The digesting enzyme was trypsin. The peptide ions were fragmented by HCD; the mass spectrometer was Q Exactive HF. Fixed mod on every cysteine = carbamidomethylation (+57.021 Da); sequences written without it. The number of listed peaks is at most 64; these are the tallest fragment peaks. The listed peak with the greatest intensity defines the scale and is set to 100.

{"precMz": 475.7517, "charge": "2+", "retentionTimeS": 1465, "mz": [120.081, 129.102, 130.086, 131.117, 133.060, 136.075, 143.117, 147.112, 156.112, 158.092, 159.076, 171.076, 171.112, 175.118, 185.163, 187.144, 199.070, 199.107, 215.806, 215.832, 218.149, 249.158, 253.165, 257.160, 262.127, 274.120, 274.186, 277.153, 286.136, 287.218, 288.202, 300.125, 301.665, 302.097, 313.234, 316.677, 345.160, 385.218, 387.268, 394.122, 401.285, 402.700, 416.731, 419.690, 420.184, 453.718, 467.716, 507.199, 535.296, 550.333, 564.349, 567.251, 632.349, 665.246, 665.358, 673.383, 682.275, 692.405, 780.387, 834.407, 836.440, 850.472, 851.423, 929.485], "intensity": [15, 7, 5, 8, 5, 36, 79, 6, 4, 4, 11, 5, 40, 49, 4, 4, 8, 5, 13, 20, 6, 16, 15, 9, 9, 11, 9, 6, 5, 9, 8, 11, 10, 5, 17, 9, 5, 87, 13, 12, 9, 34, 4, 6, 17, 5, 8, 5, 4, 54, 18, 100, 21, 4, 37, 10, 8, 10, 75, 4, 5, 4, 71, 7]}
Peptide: VADDYLVR
Conf.: almost certain
Precursor mass error: +2.1 ppm
Bond coverage: 7 of 7
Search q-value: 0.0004
Measured neutral mass: 949.489 Da
Order not shown by the fragments: none
Peaks accounted for:
  136.075 immonium Y
  143.117 a(2)
  158.092 y(1)-NH3
  171.112 b(2)
  175.118 y(1)
  249.158 int(YL-CO)
  257.160 y(2)-NH3
  274.186 y(2)
  277.153 int(YL)
  286.136 b(3)
  302.097 int(ADD)
  387.268 y(3)
  394.122 int(DDY)
  550.333 y(4)
  665.358 y(5)
  780.387 y(6)
  851.423 y(7)